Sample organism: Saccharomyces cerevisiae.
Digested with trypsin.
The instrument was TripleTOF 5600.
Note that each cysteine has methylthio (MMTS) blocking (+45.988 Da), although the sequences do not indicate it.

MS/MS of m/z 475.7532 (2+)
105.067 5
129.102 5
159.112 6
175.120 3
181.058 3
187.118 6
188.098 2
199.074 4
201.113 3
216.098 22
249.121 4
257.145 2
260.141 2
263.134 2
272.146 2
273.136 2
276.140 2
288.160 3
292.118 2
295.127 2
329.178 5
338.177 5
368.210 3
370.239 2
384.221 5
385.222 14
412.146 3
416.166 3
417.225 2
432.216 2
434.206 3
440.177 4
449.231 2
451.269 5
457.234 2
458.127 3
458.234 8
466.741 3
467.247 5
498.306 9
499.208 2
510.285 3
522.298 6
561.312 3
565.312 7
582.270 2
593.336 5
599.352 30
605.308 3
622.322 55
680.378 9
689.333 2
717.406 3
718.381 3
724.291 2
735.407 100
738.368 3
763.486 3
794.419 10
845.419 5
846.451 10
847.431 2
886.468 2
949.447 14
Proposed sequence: SQLGNLYR, 95%
Modifications: none
Precursor error: -6.6 ppm
Bond coverage: 6 of 7
Taxon: Saccharomyces cerevisiae
Neutral mass: 949.492 Da
Stretches of unproven order: S1-Q2
Fragment annotation: 175.120 (y1) | 199.074 (b2-NH3) | 216.098 (b2) | 329.178 (b3) | 338.177 (y2) | 368.210 (y6^2+) | 451.269 (y3) | 467.247 (precursor-NH3^2+) | 565.312 (y4) | 605.308 (y5-NH3) | 622.322 (y5) | 718.381 (y6-NH3) | 735.407 (y6) | 846.451 (y7-NH3)